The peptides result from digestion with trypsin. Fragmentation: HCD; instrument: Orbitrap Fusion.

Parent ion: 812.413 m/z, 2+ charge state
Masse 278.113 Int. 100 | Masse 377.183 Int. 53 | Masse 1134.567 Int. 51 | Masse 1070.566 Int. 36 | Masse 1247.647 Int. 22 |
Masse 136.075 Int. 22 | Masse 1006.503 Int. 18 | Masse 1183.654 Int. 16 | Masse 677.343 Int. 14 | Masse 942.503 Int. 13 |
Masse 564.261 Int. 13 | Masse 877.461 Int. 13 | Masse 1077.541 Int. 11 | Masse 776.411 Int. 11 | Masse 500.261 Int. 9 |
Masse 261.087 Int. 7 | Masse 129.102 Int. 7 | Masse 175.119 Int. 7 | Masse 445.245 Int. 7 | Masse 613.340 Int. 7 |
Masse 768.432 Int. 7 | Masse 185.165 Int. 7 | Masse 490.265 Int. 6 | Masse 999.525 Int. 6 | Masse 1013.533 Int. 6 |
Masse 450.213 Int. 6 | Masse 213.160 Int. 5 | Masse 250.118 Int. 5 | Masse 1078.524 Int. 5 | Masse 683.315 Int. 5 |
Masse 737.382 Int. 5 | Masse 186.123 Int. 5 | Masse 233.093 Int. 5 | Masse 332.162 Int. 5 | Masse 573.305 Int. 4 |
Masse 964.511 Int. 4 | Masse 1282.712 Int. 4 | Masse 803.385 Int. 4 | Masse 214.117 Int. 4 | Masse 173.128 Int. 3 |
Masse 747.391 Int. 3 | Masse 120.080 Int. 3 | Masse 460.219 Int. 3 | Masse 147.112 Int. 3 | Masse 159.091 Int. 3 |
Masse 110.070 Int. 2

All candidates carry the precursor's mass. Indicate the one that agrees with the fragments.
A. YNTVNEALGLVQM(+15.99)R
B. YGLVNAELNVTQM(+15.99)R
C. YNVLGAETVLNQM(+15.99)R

YNVLGAETVLNQM(+15.99)R, option C.

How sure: firm
Fragment annotation:
mz,ion
136.075,Y immonium
175.119,y1
185.165,int(VL-CO)
186.123,int(NV-CO)
213.160,int(VL)
214.117,int(NV)
250.118,a2
261.087,b2-NH3
278.113,b2
377.183,b3
450.213,y3
490.265,b4
500.261,y4-CH4SO
564.261,y4
613.340,y5-CH4SO
677.343,y5
776.411,y6
877.461,y7
942.503,y8-CH4SO
1006.503,y8
1070.566,y10-CH4SO
1077.541,y9
1134.567,y10
1183.654,y11-CH4SO
1247.647,y11
1282.712,y12-CH4SO